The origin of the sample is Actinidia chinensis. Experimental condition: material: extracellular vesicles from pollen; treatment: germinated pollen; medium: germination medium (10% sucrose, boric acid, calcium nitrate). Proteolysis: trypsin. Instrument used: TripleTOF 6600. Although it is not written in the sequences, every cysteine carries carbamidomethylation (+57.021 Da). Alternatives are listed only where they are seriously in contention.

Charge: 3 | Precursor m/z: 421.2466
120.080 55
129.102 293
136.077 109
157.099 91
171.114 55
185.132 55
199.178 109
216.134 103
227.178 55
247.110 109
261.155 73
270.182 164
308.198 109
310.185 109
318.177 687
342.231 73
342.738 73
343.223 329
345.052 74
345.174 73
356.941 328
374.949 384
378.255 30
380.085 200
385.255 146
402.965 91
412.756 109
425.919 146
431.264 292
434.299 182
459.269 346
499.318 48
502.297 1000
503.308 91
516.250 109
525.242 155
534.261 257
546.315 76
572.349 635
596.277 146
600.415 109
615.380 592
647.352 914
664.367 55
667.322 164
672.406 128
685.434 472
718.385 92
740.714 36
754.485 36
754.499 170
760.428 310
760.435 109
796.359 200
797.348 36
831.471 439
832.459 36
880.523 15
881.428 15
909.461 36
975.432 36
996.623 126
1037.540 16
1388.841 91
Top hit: FRETILALGGGK
Certainty: 99%
Chemical formula: C57H96N16O16 | Calculated mass: 1260.7190 Da | Precursor mass error: -0.8 ppm | Bond coverage: 6 of 11 | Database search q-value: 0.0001 | Order not shown by the fragments: F1-T4, G10-K12
Annotated peaks: {"imm F": 120.080, "y1-H2O": 129.102, "internal-LG": 171.114, "y5^2": 216.134, "internal-IL": 227.178, "y3": 261.155, "y7^2": 308.198, "y4": 318.177, "y5": 431.264, "y6": 502.297, "b4-H2O": 516.250, "b4": 534.261, "y7": 615.380, "b5": 647.352, "b6": 760.435, "b7": 831.471}
Likely also present: GVLINIGR/2 at m/z 421.26, with b3 270.182, y4 459.269, y5 572.349, y6 685.434